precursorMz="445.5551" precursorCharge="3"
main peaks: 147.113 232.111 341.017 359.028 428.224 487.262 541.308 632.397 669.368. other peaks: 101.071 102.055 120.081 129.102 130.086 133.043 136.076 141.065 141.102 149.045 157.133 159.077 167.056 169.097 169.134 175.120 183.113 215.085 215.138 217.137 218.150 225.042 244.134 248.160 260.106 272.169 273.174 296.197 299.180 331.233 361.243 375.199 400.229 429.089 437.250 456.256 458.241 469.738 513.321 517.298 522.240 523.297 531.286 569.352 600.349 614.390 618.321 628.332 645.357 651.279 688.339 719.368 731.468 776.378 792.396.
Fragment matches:
101.071 immonium Q
102.055 immonium E
159.077 a2
175.120 y1
375.199 y3
456.256 y4-H2O
531.286 y5
618.321 y6
719.368 y7
Ranking:
1) ADTSQLTSGVAER (0.90)
Modifications: none | Elemental formula: C53H91N17O23 | Calculated mass: 1333.6474 Da | Precursor error: -2.9 ppm | Explained intensity: 9% | Cleavages seen: 5 of 12 | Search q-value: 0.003 | Measured neutral mass: 1333.643 Da | Order not fixed by the main ion series: A1-L6, G9-V10, A11-E12
Another precursor seems to contribute: RAAELM(+15.99)QADLAK (3+, m/z 444.90): y1 147.113, y2 218.150, b3 299.180, y3 331.233, b4 428.224, y5 517.298, b5 541.308, y6 645.357, y7 792.396

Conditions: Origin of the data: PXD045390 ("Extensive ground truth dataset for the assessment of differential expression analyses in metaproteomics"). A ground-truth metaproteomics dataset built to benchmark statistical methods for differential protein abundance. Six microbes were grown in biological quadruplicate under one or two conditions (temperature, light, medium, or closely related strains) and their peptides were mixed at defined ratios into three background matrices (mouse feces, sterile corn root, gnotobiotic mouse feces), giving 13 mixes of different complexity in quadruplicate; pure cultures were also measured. Digest: trypsin. MS/MS on Orbitrap Exploris 480, fragmentation by HCD.